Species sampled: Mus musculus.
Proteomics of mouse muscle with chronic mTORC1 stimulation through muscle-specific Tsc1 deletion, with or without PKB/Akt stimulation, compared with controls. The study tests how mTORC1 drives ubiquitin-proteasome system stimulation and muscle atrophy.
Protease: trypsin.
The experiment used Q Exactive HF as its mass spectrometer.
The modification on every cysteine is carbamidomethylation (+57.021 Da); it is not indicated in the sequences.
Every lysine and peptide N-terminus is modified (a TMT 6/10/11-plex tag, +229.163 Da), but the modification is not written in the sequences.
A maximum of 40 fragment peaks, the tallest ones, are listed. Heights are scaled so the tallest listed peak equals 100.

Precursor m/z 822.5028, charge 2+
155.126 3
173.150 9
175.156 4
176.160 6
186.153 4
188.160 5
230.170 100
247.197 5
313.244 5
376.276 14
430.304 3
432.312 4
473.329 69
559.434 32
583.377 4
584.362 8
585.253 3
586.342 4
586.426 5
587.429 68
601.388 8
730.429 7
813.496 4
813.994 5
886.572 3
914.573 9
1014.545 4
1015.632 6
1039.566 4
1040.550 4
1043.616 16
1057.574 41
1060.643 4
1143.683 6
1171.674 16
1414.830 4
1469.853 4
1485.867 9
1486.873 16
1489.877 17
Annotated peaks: intact tag (230.170), y1 (376.276), y2 (473.329), a1 (559.434), y3-H2O (583.377), y3-NH3 (584.362), internal PTEEQ (585.253), b6(2+) (586.342), b1 (587.429), y3 (601.388), y4 (730.429), precursor-H2O(2+) (813.496), precursor-NH3(2+) (813.994), a4 (886.572), b4 (914.573), y7-H2O (1039.566), y7-NH3 (1040.550), b5 (1043.616), y7 (1057.574), a6 (1143.683), b6 (1171.674)
ID: KPTEEQPK
Certainty: very high, 99%
Formula: C65[13C]12H129N14[15N]3O21 | Calculated mass: 1642.9863 Da | Mass error: +2.9 ppm | Intensity explained: 78% | Backbone bonds with an ion: 5 of 7 | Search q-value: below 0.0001 | Species: Mus musculus | Observed mass: 1642.991 Da